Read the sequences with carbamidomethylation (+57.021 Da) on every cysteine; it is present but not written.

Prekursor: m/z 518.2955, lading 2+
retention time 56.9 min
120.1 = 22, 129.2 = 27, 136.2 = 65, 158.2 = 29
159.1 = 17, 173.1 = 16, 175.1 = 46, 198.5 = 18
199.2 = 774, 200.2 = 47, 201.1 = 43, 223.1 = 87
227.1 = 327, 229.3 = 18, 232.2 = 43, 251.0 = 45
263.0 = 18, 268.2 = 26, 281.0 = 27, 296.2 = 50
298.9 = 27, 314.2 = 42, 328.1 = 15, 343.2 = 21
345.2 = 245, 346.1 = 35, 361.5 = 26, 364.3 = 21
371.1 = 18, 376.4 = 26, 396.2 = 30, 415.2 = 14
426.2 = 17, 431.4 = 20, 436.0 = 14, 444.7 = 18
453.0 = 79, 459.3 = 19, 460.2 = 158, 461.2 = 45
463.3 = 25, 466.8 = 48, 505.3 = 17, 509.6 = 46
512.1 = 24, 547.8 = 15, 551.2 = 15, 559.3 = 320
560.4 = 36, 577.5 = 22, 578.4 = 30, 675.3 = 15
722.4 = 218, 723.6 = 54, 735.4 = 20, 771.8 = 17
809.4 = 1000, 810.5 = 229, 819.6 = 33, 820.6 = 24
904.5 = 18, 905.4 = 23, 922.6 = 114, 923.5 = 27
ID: ILSYVDIGR, very strong, 99%
Mods: none; Monoisotopic mass: 1034.5760 Da; Bonds covered: 8 of 8; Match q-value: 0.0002; Order not fixed by the main ion series: none
Fragment ions:
* 809.4 = y7
* 199.2 = a2
* 227.1 = b2
* 559.3 = y5
* 345.2 = y3
* 810.5 = y7 iso1
* 722.4 = y6
* 460.2 = y4
* 922.6 = y8
* 136.2 = imm(Y)
* 723.6 = y6 iso1
* 296.2 = b3-H2O
* 175.1 = y1
* 461.2 = y4 iso1
* 232.2 = y2
* 314.2 = b3
* 560.4 = y5 iso1
* 158.2 = y1-NH3
* 923.5 = y8 iso1

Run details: In terms of species, the sample is from Methylorubrum extorquens PA1. Sample conditions: strain: PA1; material: bacterial cells. Enzyme: trypsin. Note that the data were acquired on Orbitrap Fusion with HCD fragmentation. Expect fragment mass errors of up to 0.5 m/z.